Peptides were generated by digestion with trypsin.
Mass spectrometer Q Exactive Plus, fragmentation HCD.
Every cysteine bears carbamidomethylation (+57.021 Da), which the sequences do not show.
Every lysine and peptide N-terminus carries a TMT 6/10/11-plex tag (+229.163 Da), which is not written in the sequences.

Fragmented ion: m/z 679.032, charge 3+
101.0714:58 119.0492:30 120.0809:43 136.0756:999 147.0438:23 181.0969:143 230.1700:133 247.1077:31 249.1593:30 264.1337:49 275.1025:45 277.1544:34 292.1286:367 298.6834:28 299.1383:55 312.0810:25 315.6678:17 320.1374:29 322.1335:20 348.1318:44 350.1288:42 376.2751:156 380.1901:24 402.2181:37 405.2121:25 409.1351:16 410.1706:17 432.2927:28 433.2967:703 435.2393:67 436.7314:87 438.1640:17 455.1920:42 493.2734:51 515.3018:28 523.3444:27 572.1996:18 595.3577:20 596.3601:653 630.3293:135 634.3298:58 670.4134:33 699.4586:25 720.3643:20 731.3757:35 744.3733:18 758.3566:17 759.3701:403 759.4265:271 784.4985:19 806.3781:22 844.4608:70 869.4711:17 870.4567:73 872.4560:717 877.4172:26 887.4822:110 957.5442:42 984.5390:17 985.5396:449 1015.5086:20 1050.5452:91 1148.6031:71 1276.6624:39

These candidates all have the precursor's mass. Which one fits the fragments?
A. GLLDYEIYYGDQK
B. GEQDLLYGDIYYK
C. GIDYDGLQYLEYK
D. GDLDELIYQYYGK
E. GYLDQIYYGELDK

D, that is, GDLDELIYQYYGK. b and y ions with a match: 1 for A, 1 for B, 2 for C, 15 for D and 1 for E.

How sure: firm, 99%
Fragment annotation: Imm-Q = 101.07, Imm-Y = 136.08, cleaved tag = 230.17, int. IY-CO = 249.16, int. YQ-CO = 264.13, int. IY = 277.15, int. YQ = 292.13, y3^2 = 298.68, y1 = 376.28, b2 = 402.22, int. IYQ = 405.21, y2 = 433.30, int. YQY = 455.19, b3 = 515.30, y3 = 596.36, b4 = 630.33, a5 = 731.38, b5 = 759.37, y4 = 759.43, a6 = 844.46, y5-NH3 = 870.46, b6 = 872.46, y5 = 887.48, a7 = 957.54, b7 = 985.54, y6 = 1050.55, b8 = 1148.60, b9 = 1276.66